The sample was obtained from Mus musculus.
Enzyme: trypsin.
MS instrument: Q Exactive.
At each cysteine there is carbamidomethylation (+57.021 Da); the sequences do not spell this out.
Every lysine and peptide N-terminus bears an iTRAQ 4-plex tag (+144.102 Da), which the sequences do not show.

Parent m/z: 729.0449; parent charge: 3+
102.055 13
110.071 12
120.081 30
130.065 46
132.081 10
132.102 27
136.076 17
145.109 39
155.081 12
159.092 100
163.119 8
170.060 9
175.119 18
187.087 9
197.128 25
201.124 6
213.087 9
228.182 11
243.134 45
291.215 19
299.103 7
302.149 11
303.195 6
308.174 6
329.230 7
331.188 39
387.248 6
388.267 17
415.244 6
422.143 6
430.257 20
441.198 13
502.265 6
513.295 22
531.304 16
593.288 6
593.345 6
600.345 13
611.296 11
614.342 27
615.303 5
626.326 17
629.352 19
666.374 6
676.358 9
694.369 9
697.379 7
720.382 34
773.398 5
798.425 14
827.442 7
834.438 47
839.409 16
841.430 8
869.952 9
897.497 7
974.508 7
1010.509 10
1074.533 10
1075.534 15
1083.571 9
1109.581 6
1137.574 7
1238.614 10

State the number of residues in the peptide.
15 residues long.

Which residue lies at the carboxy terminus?
Leucine or isoleucine, i.e. L/I.

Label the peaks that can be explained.
132.102 = y1+ +L; 331.188 = b1+ +W; 430.257 = b2+ +V; 531.304 = b3+ +T; 694.369 = b4+ +Y; 841.430 = b5+ +F; 614.342 = b7++ +NK; 720.382 = b9++ +PD; 834.438 = b11++ +ID; 869.952 = b12++ +A; 243.134 = y2-H2O+; 513.295 = b3-H2O+; 676.358 = b4-H2O+; 303.195 = a1+; 666.374 = a4+; 201.124 = internal-VT; 213.087 = internal-PD; 387.248 = internal-NK; 441.198 = internal-PDID; 697.379 = internal-YFNK; 102.055 = E immonium; 120.081 = F immonium; 136.076 = Y immonium; 159.092 = W immonium; 145.109 = whole tag

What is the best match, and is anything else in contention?
WVTYFNKPDIDAWEL (0.99)

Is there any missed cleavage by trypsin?
None.

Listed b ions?
b1, b2, b3, b4, b5, b7, b9, b11 and b12.

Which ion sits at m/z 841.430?
The peak at m/z 841.430 belongs to b5+, i.e. the first 5 residues (WVTYF), charge 1+.

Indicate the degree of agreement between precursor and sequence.
The computed m/z is 729.0451; the error is therefore -0.3 ppm.